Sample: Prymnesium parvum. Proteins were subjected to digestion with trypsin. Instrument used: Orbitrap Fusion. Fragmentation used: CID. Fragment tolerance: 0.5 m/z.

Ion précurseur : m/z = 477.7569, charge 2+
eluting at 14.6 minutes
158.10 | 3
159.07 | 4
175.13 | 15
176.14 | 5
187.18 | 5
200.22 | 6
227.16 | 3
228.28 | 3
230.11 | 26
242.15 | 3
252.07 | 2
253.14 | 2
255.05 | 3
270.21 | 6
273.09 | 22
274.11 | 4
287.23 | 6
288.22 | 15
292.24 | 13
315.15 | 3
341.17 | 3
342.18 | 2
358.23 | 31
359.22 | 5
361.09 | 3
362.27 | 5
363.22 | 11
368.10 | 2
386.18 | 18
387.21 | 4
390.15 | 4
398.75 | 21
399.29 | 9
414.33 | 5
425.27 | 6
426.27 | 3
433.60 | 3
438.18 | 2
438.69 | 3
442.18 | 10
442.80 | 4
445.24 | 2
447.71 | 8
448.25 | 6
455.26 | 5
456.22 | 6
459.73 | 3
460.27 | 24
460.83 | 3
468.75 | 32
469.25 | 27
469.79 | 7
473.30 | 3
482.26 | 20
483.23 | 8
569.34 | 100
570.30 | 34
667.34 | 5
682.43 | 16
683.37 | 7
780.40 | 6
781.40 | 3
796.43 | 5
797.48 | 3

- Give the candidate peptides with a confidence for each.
  ASNISGHLR, probability 99%

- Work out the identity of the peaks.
  - y1-NH3, 158.10
- b2, 159.07
- y1, 175.13
- b3-H2O, 255.05
- y2-H2O, 270.21
- b3, 273.09
- y2, 288.22
- a4, 358.23
- b4, 386.18
- b4 iso1, 387.21
- y7^2, 398.75
- y3, 425.27
- y8^2, 442.18
- a5, 445.24
- b5-H2O, 455.26
- b5-NH3, 456.22
- parent-H2O^2, 468.75
- b5, 473.30
- y4, 482.26
- y4 iso1, 483.23
- y5, 569.34
- y5 iso1, 570.30
- b7, 667.34
- y6, 682.43
- y6 iso1, 683.37
- b8, 780.40
- b8 iso1, 781.40
- y7, 796.43
- y7 iso1, 797.48

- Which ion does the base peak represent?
  Ion: y5. m/z: 569.34. Corresponds to the last 5 residues (SGHLR), charge 1+.

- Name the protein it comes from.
  30S ribosomal protein S21 (AB1Y20_019769, A0AB34JW40), residues 64 to 72.

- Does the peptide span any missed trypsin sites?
  No missed sites.